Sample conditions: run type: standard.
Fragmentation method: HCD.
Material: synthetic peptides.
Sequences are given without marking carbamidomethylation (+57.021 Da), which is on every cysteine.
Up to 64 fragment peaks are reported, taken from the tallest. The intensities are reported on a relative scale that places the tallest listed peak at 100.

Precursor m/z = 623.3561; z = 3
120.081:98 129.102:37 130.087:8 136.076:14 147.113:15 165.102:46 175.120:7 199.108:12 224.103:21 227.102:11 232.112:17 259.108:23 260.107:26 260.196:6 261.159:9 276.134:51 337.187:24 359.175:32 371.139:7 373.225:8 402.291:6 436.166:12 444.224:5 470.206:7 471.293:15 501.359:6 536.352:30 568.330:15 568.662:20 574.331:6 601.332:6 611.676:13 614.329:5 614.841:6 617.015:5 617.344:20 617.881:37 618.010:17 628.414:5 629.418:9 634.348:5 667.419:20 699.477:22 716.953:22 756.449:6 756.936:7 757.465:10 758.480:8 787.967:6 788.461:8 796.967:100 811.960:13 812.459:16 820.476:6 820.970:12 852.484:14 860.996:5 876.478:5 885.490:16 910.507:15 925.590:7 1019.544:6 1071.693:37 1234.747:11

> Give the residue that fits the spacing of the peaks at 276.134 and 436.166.
That is a gap of 160.032, so it matches cysteine (C) with carbamidomethylation (residue mass 160.031).

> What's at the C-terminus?
K, that is, lysine.

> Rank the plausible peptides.
FQCVVYPFKPKLTIK
Conf.: 99%

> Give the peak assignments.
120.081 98 Imm-F
129.102 37 y1-H2O
130.087 8 y1-NH3
136.076 14 Imm-Y
147.113 15 y1
165.102 46 none
175.120 7 none
199.108 12 none
224.103 21 none
227.102 11 none
232.112 17 internal-CV-CO
259.108 23 b2-NH3
260.107 26 internal-CV
260.196 6 y2
261.159 9 none
276.134 51 b2
337.187 24 none
359.175 32 internal-CVV
371.139 7 none
373.225 8 internal-PFK
402.291 6 none
436.166 12 b3
444.224 5 none
470.206 7 none
471.293 15 none
501.359 6 none
536.352 30 y9++
568.330 15 none
568.662 20 none
574.331 6 y14+++
601.332 6 none
611.676 13 none
614.329 5 none
614.841 6 none
617.015 5 none
617.344 20 none
617.881 37 y10++
618.010 17 none
628.414 5 none
629.418 9 none
634.348 5 none
667.419 20 y11++
699.477 22 y6
716.953 22 y12++
756.449 6 none
756.936 7 none
757.465 10 none
758.480 8 none
787.967 6 y13-H2O++
788.461 8 y13-H2O++ M+1
796.967 100 y13++
811.960 13 none
812.459 16 none
820.476 6 none
820.970 12 none
852.484 14 none
860.996 5 y14++
876.478 5 none
885.490 16 none
910.507 15 none
925.590 7 none
1019.544 6 none
1071.693 37 y9
1234.747 11 y10